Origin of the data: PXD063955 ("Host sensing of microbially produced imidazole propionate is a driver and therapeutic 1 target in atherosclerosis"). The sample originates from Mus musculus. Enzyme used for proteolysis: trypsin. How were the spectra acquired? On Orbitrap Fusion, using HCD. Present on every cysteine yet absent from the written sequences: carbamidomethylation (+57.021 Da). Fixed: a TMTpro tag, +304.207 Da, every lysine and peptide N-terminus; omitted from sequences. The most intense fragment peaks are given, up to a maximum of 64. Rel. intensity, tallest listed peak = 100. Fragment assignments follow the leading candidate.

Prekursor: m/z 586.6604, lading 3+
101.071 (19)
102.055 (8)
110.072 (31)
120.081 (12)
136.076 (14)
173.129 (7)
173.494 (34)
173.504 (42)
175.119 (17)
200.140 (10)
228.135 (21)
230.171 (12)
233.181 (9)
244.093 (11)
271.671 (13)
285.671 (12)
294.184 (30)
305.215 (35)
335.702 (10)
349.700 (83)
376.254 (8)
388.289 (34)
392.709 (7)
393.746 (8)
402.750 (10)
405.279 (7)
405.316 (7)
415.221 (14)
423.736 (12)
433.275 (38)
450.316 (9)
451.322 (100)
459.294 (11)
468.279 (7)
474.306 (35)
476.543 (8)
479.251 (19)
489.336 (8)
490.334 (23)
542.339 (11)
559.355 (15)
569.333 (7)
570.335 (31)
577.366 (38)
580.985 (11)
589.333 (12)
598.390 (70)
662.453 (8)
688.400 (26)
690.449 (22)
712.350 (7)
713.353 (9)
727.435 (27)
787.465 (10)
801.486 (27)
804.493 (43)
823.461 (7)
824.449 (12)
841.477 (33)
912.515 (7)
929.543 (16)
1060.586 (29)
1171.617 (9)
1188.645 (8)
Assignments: 175.119 is y1, 474.306 is y4, 589.333 is y5, 688.400 is y6, 801.486 is y7, 929.543 is y8, 1060.586 is y9, 1188.645 is y10, 433.275 is b1, 570.335 is b2, 285.671 is b2++, 349.700 is b3++, 415.221 is b4++, 479.251 is b5++, 335.702 is y6-H2O++, 912.515 is y8-NH3, 1171.617 is y10-NH3, 405.279 is a1, 542.339 is a2, 580.985 is parent-NH3+++, 101.071 is Q immonium, 110.072 is H immonium, 305.215 is intact tag
Peptide candidates:
1. QHQMQLVDSIVR [99%]
PTMs: only the fixed ones; Chemical formula: C69[13C]7H129N21[15N]2O22S; Monoisotopic mass: 1756.9579 Da; Precursor error: +0.8 ppm; Share of listed intensity explained: 39%; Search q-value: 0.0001; Protein match: Nucleoprotein TPR (Tpr, F6ZDS4); Species: Mus musculus; Residues the ladder does not order: S9-V11